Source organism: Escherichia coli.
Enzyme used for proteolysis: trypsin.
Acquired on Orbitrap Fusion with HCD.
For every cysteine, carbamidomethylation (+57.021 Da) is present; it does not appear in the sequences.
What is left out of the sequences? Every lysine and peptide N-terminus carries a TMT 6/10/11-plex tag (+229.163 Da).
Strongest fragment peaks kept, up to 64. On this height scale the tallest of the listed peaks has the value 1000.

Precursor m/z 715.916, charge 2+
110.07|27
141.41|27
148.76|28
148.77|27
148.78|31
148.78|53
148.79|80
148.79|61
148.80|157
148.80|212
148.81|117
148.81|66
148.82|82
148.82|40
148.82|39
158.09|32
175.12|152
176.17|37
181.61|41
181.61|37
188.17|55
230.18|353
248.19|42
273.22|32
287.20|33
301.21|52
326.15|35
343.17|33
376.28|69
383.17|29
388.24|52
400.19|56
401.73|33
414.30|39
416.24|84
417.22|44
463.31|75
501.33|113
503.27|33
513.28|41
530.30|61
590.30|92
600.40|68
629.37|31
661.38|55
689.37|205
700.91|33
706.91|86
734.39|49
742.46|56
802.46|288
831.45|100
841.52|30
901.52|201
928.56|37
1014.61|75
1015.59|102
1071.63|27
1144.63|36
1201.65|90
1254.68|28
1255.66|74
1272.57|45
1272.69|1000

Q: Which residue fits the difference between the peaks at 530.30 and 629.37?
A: Gap: 99.07 | Match: valine (V) | Residue mass: 99.07

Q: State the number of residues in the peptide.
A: It contains 12 residues.

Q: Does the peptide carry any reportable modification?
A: No, nothing to report.

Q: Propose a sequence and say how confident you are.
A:
* GESSVLVLGGQR [very strong, 99%]

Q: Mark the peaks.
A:
y_1: 175.12
y_4: 417.22
y_5: 530.30
y_6: 629.37
y_7: 742.46
y_8: 841.52
y_9: 928.56
y_10: 1015.59
y_11: 1144.63
b_2: 416.24
b_3: 503.27
b_4: 590.30
b_5: 689.37
b_6: 802.46
b_7: 901.52
b_8: 1014.61
b_9: 1071.63
y_1-NH3: 158.09
y_3-NH3: 343.17
y_4-NH3: 400.19
y_5-NH3: 513.28
a_2: 388.24
precursor-H2O++: 706.91

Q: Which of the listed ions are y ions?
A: y1, y4, y5, y6, y7, y8, y9, y10 and y11.

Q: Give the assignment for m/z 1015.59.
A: m/z 1015.59 represents y_10, namely the last 10 residues (SSVLVLGGQR), charge 1+.